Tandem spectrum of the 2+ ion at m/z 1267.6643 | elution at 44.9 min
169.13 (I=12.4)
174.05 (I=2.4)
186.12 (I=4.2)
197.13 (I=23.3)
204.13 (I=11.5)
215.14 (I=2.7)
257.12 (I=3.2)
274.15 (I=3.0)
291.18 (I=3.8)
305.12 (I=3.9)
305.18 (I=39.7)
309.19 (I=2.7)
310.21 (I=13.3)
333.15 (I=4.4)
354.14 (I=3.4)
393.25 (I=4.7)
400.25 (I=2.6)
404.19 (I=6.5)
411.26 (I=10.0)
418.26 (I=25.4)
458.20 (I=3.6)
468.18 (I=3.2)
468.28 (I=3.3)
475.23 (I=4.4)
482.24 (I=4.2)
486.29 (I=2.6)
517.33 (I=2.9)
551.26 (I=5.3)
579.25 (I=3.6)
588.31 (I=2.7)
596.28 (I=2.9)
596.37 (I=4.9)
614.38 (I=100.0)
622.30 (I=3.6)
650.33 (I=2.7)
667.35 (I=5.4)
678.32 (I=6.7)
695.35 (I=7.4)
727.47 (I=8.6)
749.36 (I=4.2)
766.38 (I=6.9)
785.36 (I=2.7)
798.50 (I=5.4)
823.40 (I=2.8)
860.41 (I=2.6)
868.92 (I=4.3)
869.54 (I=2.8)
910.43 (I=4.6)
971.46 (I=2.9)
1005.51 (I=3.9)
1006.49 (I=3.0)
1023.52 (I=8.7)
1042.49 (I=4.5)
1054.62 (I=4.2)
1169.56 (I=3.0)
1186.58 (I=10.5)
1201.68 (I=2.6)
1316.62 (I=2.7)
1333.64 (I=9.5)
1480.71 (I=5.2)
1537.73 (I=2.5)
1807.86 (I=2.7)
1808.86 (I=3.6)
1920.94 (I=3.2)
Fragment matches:
204.13,y2 +GK
305.18,y3 +T
418.26,y4 +I
517.33,y5 +V
614.38,y6 +P
727.47,y7 +I
798.50,y8 +A
869.54,y9 +A
1054.62,y11 +GQ
1201.68,y12 +F
482.24,b3 +KYW(kyn)
596.28,b4 +N
695.35,b5 +V
766.38,b6 +A
823.40,b7 +G
910.43,b8 +S
1023.52,b9 +L
1186.58,b10 +Y
1333.64,b11 +F
1480.71,b12 +F
1537.73,b13 +G
868.92,b15^2 +QA
1807.86,b16 +A
1920.94,b17 +I
186.12,y2-H2O
400.25,y4-H2O
596.37,y6-H2O
274.15,b2-H2O
579.25,b4-NH3
678.32,b5-NH3
749.36,b6-NH3
1005.51,b9-H2O
1006.49,b9-NH3
1169.56,b10-NH3
1316.62,b11-NH3
860.41,b15-NH3^2
667.35,a5
169.13,internal PV-CO
197.13,internal PV
215.14,internal IT
257.12,internal GQA
305.12,internal W(kyn)N
310.21,internal IPV
333.15,internal FGQ
354.14,internal YW(kyn)
404.19,internal W(kyn)NV
411.26,internal PVIT
458.20,internal YFF
468.18,internal YW(kyn)N
468.28,internal PVITG
475.23,internal W(kyn)NVA
1808.86,b16 13C
Peptide candidates:
1) KYW(kyn)NVAGSLYFFGQAAIPVITGK (prob. 0.90)
Mods: oxidation to kynurenine on W3 | Formula: C122H180N28O31 | Calculated mass: 2533.3369 Da | Error: -9.0 ppm | From protein: Uncharacterized protein (Fjoh_3442, A5FEB7) | Stretches of unproven order: K1-W3, G22-K23

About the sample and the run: This one is from Flavobacterium johnsoniae UW101. Recorded for this sample: strain: UW101; material: soluble fraction; extract: SDS-PAGE gel bands, trypsin digest. Protein digestion was performed with trypsin. These spectra were measured on Orbitrap Fusion Lumos.